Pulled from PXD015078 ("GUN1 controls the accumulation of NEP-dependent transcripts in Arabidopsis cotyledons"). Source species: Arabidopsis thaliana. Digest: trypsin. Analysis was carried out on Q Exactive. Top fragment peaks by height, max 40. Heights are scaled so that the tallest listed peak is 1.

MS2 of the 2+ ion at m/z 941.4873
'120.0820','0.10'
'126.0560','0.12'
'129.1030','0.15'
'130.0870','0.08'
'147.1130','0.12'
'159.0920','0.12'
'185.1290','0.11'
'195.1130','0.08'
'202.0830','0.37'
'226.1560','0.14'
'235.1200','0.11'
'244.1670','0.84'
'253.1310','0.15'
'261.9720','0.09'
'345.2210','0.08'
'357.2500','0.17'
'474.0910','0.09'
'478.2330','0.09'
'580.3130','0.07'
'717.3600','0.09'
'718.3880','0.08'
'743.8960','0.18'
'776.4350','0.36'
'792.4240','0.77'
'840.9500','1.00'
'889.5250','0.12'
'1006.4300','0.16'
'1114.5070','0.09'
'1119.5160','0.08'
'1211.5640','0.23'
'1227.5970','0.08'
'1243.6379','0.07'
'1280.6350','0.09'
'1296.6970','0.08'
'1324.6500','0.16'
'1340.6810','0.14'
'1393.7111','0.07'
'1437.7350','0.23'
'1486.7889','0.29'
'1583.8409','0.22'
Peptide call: SNPPPGEFTNLEEILPK (90%)
Mods: none | Molecular formula: C85H132N20O28 | Precursor error: +4.3 ppm | Matched intensity: 60% | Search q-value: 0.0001 | Precursor neutral mass: 1880.960 Da | Order not shown by the fragments: S1-N2, P5-I14
Annotation:
y1	147.1130
y2	244.1670
y3	357.2500
y13	1486.7889
y13 2+	743.8960
y14	1583.8409
y14 2+	792.4240
y15 2+	840.9500
b2	202.0830
y1-H2O	129.1030
y1-NH3	130.0870
y2-H2O	226.1560
int. PP	195.1130
int. PPPGE	478.2330
Imm-F	120.0820